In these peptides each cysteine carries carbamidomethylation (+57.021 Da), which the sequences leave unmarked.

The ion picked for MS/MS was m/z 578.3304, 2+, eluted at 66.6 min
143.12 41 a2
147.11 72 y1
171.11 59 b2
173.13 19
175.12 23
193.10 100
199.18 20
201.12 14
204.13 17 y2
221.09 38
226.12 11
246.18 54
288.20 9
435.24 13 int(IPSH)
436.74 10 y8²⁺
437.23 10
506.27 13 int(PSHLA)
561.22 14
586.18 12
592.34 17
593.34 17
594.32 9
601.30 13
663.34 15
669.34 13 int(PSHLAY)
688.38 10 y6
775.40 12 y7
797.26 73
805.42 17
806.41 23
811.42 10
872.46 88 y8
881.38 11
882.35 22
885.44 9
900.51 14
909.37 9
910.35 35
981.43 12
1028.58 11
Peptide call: AVIPSHLAYGK
Certainty: 0.99
Theoretical neutral mass: 1154.6448 Da
Matched intensity: 35%
Species: Rattus norvegicus
Observed mass: 1154.646 Da
Residues whose order the peaks leave open: A1-V2, H6-Y9

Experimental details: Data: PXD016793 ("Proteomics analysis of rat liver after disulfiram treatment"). The specimen is from Rattus norvegicus. Experimental condition: strain: Sprague-Dawley; material: liver; treatment: none (standard diet alone); dose: 0 mg/kg body weight; medium: standard diet; time: 12 weeks. Protein digestion was performed with trypsin. Run on Q Exactive, fragmented with HCD.